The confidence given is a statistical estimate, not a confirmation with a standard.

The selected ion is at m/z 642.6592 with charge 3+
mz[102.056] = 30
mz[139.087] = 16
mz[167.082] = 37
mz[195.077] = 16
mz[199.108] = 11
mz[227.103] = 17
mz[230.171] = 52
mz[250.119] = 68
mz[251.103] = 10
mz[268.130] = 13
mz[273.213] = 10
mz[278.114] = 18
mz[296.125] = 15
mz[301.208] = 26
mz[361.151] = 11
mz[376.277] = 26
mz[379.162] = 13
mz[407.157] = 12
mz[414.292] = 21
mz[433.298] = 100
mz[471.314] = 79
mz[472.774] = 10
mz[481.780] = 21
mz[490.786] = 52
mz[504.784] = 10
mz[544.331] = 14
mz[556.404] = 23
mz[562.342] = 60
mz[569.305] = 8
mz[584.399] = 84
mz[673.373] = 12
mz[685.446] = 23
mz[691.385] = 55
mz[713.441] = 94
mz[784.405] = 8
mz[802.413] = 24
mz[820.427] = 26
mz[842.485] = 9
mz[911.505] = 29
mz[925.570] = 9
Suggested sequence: (tmt)-ALGLEES(ph)PEEEGK(tmt)
Conf.: secure
Formula: C74[13C]8H135N16[15N]2O32P
Monoisotopic mass: 1924.9436 Da
Precursor mass error: +6.3 ppm
Matched intensity: 70%
Bonds covered: 11 of 12
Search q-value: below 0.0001
Source protein: Microtubule-associated protein 1A (Map1a, Q9QYR6)
Taxon: Mus musculus
Neutral mass: 1924.956 Da
Order not fixed by the main ion series: S7-P8
Ions assigned: 433.298 -> y2, 713.441 -> b5, 584.399 -> b4, 471.314 -> b3, 562.342 -> y3, 691.385 -> y4, 230.171 -> cleaved tag, 102.056 -> imm E, 911.505 -> b7-H3PO4, 820.427 -> y5, 301.208 -> b1, 376.277 -> y1, 802.413 -> y5-H2O, 556.404 -> a4, 685.446 -> a5, 414.292 -> b2, 227.103 -> internal PE, 544.331 -> y3-H2O, 673.373 -> y4-H2O, 199.108 -> internal PE-CO, 273.213 -> a1, 842.485 -> b6

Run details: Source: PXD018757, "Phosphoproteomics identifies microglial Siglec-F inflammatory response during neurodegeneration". Species sampled: Mus musculus. Conditions of this sample: method: TMT labelled, phosphopeptide enrichment, LC-MS/MS. The peptides come from proteins digested with trypsin. Frag. method: HCD.